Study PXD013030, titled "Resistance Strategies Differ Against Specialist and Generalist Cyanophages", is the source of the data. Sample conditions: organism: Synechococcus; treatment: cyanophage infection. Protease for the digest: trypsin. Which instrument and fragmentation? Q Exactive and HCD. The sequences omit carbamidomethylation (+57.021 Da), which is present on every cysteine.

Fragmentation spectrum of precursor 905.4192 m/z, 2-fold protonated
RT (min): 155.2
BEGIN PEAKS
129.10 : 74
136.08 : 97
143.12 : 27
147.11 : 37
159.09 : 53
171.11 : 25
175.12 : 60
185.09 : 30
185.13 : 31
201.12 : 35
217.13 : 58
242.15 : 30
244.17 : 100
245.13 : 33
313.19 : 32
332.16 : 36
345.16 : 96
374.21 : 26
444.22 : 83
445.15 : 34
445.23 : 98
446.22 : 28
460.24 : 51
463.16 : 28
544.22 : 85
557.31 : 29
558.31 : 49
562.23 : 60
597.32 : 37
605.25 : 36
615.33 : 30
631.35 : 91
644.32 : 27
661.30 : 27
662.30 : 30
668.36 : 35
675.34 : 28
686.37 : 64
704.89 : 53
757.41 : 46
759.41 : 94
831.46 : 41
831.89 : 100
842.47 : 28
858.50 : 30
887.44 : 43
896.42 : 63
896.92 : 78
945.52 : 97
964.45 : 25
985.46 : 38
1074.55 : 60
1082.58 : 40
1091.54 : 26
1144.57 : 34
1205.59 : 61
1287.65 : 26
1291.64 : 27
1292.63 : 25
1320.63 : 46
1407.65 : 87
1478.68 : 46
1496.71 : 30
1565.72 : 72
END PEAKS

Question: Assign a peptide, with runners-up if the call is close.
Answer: FPSASDMESVQGSIQRA
Estimated probability: 90%

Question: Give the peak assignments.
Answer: 217.13 [a2], 245.13 [b2], 332.16 [b3], 374.21 [y3], 605.25 [b6], 631.35 [y6], 759.41 [y7], 831.89 [y16^2+], 896.42 [p-H2O^2+], 896.92 [p-H2O^2+ M+1], 945.52 [y9], 1074.55 [y10], 1205.59 [y11], 1320.63 [y12], 1407.65 [y13], 1478.68 [y14], 1565.72 [y15]

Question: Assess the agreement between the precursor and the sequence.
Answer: The deviation from the calculated m/z of 905.4254 is -6.9 ppm.

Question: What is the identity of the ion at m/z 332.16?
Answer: m/z 332.16 is identified as b3, representing the first 3 residues (FPS), charge 1+.

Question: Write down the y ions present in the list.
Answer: y3, y6, y7, y9, y10, y11, y12, y13, y14, y15 and y16.

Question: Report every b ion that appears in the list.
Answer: b2, b3 and b6.